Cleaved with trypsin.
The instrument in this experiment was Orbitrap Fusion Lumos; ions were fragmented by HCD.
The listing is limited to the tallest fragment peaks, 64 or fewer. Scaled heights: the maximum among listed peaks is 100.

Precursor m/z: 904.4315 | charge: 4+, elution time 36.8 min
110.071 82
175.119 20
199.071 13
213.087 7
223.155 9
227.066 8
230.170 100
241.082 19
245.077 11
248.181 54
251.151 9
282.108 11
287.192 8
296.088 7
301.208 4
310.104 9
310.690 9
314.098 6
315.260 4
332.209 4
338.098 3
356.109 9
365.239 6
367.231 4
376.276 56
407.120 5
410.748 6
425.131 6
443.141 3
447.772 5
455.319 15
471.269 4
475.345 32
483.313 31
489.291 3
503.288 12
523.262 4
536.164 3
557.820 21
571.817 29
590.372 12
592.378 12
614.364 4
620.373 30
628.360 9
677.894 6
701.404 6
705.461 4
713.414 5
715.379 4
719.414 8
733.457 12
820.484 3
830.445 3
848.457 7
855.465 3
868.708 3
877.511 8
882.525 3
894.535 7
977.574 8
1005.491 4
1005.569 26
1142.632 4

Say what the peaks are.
{"imm. H": 110.071, "int HI-CO": 223.155, "int ED-H2O": 227.066, "intact tag": 230.170, "int ED": 245.077, "int HI": 251.151, "b1": 287.192, "b4 2+": 310.690, "b5 2+": 367.231, "y1": 376.276, "b6 2+": 410.748, "a3": 455.319, "y2": 475.345, "b3": 483.313, "b8 2+": 503.288, "b9 2+": 571.817, "y3": 590.372, "a4": 592.378, "b4": 620.373, "b10 2+": 628.360, "b11 2+": 677.894, "y4-H2O": 701.404, "a5": 705.461, "b12 2+": 713.414, "y4": 719.414, "b5": 733.457, "b6": 820.484, "y5-H2O": 830.445, "y5": 848.457, "b7": 877.511, "a8": 977.574, "b8": 1005.569, "b9": 1142.632}

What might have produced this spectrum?
[TMT6plex]-GPVHISGQHLVAVEEDAES[Phospho]EDEEEEDVK[TMT6plex]
Estimated probability: 90%